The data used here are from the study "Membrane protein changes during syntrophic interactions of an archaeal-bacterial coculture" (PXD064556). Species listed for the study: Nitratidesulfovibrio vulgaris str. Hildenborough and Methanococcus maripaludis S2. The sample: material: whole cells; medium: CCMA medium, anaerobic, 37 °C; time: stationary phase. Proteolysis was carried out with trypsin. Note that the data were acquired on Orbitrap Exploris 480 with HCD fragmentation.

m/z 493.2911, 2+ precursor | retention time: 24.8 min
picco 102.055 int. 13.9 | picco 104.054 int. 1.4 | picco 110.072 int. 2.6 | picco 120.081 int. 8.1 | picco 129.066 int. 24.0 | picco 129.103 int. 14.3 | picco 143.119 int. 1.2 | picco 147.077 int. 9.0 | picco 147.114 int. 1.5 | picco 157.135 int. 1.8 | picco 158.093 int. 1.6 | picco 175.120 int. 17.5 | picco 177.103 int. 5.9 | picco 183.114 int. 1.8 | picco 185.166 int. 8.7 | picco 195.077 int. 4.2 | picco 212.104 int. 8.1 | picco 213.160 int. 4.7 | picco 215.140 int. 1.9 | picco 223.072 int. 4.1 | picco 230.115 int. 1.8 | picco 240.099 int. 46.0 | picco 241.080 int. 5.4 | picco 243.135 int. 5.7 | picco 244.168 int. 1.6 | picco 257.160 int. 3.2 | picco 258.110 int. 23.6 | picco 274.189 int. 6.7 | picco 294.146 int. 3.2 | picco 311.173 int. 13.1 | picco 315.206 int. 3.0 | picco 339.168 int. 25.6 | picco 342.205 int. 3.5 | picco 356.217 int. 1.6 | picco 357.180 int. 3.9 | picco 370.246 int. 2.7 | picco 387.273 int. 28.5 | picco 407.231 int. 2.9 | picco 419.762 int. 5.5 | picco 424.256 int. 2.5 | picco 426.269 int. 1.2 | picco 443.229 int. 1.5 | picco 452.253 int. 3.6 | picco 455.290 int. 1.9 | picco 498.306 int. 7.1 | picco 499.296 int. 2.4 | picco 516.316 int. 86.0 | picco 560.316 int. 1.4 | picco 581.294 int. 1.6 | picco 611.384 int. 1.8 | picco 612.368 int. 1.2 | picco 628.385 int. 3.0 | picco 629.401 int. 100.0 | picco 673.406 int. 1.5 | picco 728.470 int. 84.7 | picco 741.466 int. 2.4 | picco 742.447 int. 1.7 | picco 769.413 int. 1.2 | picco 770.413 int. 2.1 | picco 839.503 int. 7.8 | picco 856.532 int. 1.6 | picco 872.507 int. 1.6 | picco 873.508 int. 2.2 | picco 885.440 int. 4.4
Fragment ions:
y1	175.120
y2	274.189
y3	387.273
y4	516.316
y5	629.401
y5++	315.206
y6	728.470
y7	856.532
b2	258.110
b3	357.180
y1-NH3	158.093
y2-NH3	257.160
y3-NH3	370.246
y4-H2O	498.306
y5-H2O	611.384
y5-NH3	612.368
y7-NH3	839.503
y7-H2O++	419.762
b2-H2O	240.099
b3-H2O	339.168
b4-H2O	452.253
b5-H2O	581.294
a1	102.055
a2	230.115
int VI-CO	185.166
int VI	213.160
int IE-CO	215.140
int IE	243.135
int VIE	342.205
int IEL	356.217
int VIEL	455.290
Rank 1: EQVIELVR
Probability correct: 99%
PTMs: none | Molecular formula: C43H76N12O14 | Calculated monoisotopic mass: 984.5604 Da | Intensity explained: 78% | From protein: Uncharacterized protein (DVU_0037, Q72G24) | Species: Nitratidesulfovibrio vulgaris